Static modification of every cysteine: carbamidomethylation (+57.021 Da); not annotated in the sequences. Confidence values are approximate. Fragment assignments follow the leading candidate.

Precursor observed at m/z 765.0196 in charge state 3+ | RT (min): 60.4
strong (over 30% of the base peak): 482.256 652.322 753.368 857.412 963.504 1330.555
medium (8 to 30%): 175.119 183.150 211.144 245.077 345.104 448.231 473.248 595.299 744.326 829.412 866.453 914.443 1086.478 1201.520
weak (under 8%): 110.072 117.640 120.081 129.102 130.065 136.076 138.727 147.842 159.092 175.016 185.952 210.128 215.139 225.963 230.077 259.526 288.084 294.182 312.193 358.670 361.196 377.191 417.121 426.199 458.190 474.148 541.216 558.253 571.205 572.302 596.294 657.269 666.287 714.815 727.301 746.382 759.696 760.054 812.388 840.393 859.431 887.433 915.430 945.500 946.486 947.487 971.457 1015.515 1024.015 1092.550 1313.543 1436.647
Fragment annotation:
175.12,y1
361.20,y2
448.23,y3
595.30,y4
652.32,y5
753.37,y6
377.19,y6++
866.45,y7
963.50,y8
482.26,y8++
1092.55,y9
1436.65,y13
558.25,b5
744.33,b6
857.41,b7
914.44,b8
971.46,b9
1086.48,b10
1201.52,b11
1330.56,b12
945.50,y8-H2O
946.49,y8-NH3
473.25,y8-H2O++
426.20,b4-H2O
727.30,b6-NH3
840.39,b7-NH3
657.27,b12-NH3++
183.15,PL-CO internal
211.14,PL internal
215.14,LT internal
230.08,GGD internal
245.08,DE internal
288.08,GDD internal
294.18,PLT-H2O internal
312.19,PLT internal
345.10,GGDD internal
120.08,imm. F
159.09,imm. W
947.49,y8-NH3 isotope
Rank 1: KGEENWLGGDDEPLTGFSWR 0.99
Calculated mass: 2292.0447 Da | Error: -3.4 ppm | Explained intensity: 83% | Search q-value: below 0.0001 | Measured neutral mass: 2292.037 Da | Residues whose order the peaks leave open: K1-N5

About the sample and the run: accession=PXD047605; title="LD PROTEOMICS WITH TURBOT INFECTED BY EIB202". Origin (species): Scophthalmus maximus. The protein sample was treated with trypsin for digestion. The peptide ions were fragmented by HCD; the mass spectrometer was Q Exactive HF.